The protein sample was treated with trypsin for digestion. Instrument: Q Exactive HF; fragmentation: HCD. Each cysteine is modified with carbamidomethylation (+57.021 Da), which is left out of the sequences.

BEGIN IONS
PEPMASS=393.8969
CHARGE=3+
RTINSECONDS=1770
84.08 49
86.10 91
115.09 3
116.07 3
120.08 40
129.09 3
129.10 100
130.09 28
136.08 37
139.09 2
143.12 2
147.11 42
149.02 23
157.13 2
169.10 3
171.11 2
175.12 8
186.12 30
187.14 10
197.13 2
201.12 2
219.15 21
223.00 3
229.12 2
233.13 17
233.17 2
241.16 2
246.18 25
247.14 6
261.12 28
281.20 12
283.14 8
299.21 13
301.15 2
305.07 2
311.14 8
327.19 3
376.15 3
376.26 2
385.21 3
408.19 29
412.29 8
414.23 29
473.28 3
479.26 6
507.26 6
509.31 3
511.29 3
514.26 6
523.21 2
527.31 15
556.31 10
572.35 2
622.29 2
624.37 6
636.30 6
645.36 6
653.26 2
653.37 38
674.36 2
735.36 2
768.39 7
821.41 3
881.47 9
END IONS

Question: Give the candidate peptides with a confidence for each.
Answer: LGKIDPYFVK (prob. 0.99)

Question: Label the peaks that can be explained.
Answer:
147.11: y1
246.18: y2
197.13: y3^2+
556.31: y4
653.37: y5
327.19: y5^2+
768.39: y6
881.47: y7
171.11: b2
299.21: b3
412.29: b4
527.31: b5
624.37: b6
129.10: y1-H2O
130.09: y1-NH3
281.20: b3-H2O
509.31: b5-H2O
385.21: b7-H2O^2+
143.12: a2
186.12: GK internal
201.12: ID-CO internal
219.15: FV-CO internal
229.12: ID internal
233.13: PY-CO internal
247.14: FV internal
261.12: PY internal
283.14: YF-CO internal
311.14: YF internal
376.15: DPY internal
408.19: PYF internal
414.23: GKID internal
507.26: PYFV internal
523.21: DPYF internal
84.08: Imm-K-NH3
86.10: Imm-L/I
120.08: Imm-F
136.08: Imm-Y

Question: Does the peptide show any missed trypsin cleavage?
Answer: 1 found, after K3.

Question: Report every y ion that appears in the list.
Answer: y1, y2, y3, y4, y5, y6 and y7.

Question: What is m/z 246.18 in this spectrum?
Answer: The peak at m/z 246.18 is the ion y2, which here means the last 2 residues (VK), charge 1+.

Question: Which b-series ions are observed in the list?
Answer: b2, b3, b4, b5 and b6.